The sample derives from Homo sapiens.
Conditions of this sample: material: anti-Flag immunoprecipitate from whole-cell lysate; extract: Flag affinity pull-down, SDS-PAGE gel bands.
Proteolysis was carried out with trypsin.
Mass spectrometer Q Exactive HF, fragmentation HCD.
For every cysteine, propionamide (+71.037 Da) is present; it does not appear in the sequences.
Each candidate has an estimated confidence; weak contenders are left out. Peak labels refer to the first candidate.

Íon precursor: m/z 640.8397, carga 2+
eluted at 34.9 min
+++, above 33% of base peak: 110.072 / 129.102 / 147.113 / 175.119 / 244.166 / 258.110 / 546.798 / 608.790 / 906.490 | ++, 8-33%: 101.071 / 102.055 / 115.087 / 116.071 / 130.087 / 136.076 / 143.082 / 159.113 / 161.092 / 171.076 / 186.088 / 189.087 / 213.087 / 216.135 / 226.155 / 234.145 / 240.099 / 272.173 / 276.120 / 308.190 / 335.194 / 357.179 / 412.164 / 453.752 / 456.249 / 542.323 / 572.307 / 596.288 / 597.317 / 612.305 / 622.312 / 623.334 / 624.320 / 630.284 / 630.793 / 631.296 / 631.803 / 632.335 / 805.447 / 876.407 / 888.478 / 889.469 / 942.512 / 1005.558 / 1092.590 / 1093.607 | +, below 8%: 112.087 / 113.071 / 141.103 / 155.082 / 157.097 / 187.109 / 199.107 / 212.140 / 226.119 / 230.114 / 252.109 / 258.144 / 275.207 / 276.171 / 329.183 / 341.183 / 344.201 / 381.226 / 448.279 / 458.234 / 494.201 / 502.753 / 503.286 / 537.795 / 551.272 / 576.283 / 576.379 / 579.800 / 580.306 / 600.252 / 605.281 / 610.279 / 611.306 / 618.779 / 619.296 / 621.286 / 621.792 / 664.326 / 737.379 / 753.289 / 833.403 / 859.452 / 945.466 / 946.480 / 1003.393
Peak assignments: 147.113 [y1 +K]; 234.145 [y2 +S]; 335.194 [y3 +T]; 448.279 [y4 +L]; 576.379 [y5 +K]; 805.447 [y7 +ND]; 906.490 [y8 +T]; 453.752 [y8^2]; 1005.558 [y9 +V]; 503.286 [y9^2]; 1092.590 [y10 +S]; 546.798 [y10^2]; 597.317 [y11^2 +T]; 189.087 [b2 +ST]; 276.120 [b3 +S]; 833.403 [b8]; 946.480 [b9 +L]; 129.102 [y1-H2O]; 130.087 [y1-NH3]; 216.135 [y2-H2O]; 888.478 [y8-H2O]; 889.469 [y8-NH3]; 537.795 [y10-H2O^2]; 171.076 [b2-H2O]; 258.110 [b3-H2O]; 357.179 [b4-H2O]; 458.234 [b5-H2O]; 161.092 [a2]; 632.335 [prec-NH3^2]
First choice: STSVTNDKLTSK (confidence 99%)
Modified residues: none
Chemical formula: C52H93N15O22
Monoisotopic mass: 1279.6620 Da
Intensity explained: 40%
Cleavages seen: 10 of 11
From protein: Sp110 nuclear body protein (SP110, Q9HB58)
Species: Homo sapiens
Precursor neutral mass: 1279.665 Da
Residues whose order the peaks leave open: N6-D7